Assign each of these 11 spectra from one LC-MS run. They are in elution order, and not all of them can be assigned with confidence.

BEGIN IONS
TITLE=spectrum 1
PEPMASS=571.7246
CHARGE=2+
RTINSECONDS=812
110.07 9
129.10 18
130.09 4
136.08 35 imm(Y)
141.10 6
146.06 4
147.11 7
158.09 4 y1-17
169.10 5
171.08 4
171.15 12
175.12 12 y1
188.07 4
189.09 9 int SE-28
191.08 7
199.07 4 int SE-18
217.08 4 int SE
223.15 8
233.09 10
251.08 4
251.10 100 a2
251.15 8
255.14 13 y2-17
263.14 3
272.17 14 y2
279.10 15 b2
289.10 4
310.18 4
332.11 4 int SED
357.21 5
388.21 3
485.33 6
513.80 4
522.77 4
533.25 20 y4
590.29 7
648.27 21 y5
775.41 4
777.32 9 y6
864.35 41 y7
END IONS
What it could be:
#1 DYSEDC[Carbamidomethyl]TPR	99%
Precursor mass error: +0.0 ppm | Bond coverage: 6 of 8 | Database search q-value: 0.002 | Organism: Salmo salar | Peptide ends: one end was not made by the enzyme

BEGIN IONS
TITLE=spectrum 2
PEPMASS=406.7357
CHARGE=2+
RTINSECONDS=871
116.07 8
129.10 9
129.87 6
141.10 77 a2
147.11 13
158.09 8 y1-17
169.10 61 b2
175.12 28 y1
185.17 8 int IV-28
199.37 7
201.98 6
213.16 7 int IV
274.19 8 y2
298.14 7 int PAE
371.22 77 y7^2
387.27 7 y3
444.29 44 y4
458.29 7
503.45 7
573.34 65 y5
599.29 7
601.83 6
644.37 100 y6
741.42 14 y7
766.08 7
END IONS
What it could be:
#1 APAEGIVR	99%
Precursor mass error: +2.0 ppm | Bond coverage: 7 of 7 | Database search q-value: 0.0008 | Organism: Salmo salar | Peptide ends: one end was not made by the enzyme

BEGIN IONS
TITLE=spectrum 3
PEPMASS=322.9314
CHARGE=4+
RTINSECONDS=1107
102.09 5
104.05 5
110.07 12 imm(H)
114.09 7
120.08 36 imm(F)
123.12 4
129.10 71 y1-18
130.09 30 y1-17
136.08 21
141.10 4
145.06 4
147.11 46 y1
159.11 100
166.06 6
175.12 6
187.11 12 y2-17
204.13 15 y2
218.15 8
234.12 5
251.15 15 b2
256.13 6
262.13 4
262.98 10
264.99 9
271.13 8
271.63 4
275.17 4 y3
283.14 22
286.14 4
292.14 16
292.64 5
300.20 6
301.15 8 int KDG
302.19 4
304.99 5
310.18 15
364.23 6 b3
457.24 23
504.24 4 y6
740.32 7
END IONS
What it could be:
#1 LHLSGFKDGGAGK with an M+2 precursor	90%
Bond coverage: 6 of 12 | Organism: Salmo salar

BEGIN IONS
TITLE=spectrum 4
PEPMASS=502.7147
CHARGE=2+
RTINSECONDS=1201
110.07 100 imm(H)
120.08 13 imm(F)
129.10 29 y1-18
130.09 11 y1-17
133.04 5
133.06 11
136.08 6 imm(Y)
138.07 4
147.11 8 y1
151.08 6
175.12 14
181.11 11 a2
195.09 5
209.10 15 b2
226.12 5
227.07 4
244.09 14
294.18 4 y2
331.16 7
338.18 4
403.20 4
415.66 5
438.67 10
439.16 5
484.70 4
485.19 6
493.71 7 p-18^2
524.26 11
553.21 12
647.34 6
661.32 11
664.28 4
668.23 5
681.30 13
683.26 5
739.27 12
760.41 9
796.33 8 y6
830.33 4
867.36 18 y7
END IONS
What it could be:
#1 HADYAMFK + a sodium ion in place of a proton (+21.982 Da) (site open)	90%
Organism: Salmo salar

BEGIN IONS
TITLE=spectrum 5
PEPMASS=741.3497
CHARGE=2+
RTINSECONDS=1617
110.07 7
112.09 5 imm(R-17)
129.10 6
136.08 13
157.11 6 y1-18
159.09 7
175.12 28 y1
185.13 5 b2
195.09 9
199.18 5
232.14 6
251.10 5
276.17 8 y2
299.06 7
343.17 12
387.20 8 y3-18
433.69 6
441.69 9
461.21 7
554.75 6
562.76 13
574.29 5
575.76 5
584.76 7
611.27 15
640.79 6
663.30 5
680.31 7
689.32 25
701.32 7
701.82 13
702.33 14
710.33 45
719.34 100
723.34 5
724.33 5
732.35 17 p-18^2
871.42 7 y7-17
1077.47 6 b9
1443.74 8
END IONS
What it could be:
#1 IAELENQLQETR with a calcium ion in place of two protons (+37.947 Da); the site is not settled	40%

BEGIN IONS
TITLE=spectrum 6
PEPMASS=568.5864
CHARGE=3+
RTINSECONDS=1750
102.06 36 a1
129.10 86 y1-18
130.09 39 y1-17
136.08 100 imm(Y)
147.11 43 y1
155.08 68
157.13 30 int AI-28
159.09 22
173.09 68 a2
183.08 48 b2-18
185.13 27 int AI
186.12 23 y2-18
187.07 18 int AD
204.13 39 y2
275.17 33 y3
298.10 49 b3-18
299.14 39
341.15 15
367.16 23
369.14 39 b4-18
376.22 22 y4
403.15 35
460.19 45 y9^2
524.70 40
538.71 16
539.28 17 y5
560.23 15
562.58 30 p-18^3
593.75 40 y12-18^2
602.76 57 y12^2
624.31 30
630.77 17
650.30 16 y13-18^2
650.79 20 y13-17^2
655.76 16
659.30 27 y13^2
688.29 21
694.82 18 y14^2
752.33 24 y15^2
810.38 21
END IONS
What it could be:
#1 EADAIAVDGGEVYTAGK with a calcium ion in place of two protons (+37.947 Da); the site is not settled	90%

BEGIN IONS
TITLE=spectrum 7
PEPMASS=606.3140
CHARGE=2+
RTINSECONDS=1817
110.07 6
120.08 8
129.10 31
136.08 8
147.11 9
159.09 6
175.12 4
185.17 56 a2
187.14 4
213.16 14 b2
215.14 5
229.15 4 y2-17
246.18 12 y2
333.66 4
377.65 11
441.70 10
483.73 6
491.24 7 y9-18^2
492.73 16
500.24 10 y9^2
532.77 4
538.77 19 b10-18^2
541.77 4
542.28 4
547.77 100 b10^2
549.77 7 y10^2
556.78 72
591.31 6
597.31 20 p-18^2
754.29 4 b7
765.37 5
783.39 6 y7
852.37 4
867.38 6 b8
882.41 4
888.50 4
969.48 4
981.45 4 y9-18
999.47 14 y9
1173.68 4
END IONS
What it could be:
#1 LVSESAELVKV + a calcium ion in place of two protons (+37.947 Da) (site open)	90%

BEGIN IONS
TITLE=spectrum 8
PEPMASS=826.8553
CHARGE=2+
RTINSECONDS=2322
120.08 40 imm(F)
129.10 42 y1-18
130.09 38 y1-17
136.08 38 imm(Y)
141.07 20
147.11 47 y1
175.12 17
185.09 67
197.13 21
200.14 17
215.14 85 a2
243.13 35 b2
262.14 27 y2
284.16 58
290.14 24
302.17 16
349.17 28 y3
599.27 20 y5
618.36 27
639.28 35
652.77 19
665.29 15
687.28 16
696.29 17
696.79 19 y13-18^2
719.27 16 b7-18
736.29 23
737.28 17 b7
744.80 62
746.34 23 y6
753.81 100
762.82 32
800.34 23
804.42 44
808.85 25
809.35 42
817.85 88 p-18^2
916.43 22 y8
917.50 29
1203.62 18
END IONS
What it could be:
#1 ELANGVDAVFSYSDK, carrying a calcium ion in place of two protons (+37.947 Da) at an undetermined site	90%
Organism: Salmo salar

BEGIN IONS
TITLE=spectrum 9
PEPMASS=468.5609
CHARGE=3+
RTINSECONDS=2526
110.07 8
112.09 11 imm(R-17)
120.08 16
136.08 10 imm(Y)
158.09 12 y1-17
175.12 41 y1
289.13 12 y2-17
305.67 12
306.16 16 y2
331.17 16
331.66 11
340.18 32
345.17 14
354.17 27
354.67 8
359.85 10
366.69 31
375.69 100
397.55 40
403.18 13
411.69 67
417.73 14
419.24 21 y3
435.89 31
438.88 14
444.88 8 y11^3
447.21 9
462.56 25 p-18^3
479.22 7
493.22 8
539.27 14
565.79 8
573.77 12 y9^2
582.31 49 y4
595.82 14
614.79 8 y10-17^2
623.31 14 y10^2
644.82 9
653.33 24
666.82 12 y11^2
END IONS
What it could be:
#1 ASVALINDYIMR with a calcium ion in place of two protons (+37.947 Da) (unlocalised)	90%
Organism: Salmo salar

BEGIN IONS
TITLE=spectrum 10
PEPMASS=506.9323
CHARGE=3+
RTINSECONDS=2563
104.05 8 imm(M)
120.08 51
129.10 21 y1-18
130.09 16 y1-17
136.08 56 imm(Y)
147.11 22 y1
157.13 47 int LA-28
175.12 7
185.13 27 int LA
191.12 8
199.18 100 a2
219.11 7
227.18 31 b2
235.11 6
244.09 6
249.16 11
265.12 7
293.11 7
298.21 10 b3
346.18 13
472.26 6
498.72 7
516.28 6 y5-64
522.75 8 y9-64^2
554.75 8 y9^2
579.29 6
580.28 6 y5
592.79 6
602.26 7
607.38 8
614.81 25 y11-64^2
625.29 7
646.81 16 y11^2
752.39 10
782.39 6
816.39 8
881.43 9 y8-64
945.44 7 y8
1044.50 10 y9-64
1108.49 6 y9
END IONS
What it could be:
#1 LLALYETISQAM[Oxidation]K with a sodium ion in place of a proton (+21.982 Da) (unlocalised)	90%

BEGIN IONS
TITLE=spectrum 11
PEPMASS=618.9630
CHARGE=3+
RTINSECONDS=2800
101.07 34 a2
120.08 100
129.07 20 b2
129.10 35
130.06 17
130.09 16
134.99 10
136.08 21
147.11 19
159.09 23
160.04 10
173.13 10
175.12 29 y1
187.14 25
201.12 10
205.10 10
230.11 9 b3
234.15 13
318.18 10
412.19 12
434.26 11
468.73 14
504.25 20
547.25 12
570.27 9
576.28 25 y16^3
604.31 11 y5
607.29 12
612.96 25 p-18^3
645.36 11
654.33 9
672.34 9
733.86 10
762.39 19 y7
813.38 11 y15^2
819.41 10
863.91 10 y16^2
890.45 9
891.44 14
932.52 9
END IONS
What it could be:
#1 GATDINAAVLEGTAMLNR + a potassium ion in place of a proton (+37.956 Da) (site open)	40%

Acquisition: Sample species: Salmo salar. Recorded for this sample: material: blood serum. The digestion used trypsin. Measured on Q Exactive (HCD).